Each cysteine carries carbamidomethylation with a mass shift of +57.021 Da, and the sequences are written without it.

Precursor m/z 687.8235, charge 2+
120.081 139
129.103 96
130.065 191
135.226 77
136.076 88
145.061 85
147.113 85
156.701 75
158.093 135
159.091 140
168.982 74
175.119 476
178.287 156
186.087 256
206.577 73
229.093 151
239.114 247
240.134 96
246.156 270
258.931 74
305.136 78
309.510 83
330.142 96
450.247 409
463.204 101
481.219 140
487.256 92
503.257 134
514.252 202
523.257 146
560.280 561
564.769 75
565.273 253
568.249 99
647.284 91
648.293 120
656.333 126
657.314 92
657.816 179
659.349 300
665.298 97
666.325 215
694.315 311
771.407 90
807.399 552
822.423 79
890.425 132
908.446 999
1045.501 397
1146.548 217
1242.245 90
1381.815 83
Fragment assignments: y1 +R 175.119; y3 +FQ 450.247; y4 +D 565.273; y5 +E 694.315; y6 +L 807.399; y7 +T 908.446; y8 +H 1045.501; y8^2+ 523.257; y9 +T 1146.548; b2 +[Carbamyl]-GQ 229.093; b3 +T 330.142; b5 +HT 568.249; b8^2+ +LED 463.204; y1-NH3 158.093; y8-H2O^2+ 514.252; int. TH 239.114; imm(F) 120.081
Interpretation: [Carbamyl]-GQTHTLEDFQR
Match confidence: 0.85
Competing matches: none of these, probability 0.15
PTMs: carbamylation on the N-terminus
Chemical formula: C57H87N19O21
Theoretical neutral mass: 1373.6324 Da
Precursor mass error: +0.0 ppm
Backbone bonds with an ion: 8 of 10
Organism: Homo sapiens
Observed mass: 1373.632 Da

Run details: The sample is from Homo sapiens. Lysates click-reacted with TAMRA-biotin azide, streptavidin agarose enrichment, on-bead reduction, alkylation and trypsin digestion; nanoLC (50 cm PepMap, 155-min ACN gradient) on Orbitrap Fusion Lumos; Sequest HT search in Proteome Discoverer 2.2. Recorded for this sample: strain: OSU-CLL; material: cells; treatment: alkyne-tagged analog 19; time: 2 h; extract: click-chemistry biotin azide streptavidin pull-down, tryptic digest. Proteins were subjected to digestion with trypsin. Data were collected with HCD fragmentation on Orbitrap Fusion Lumos.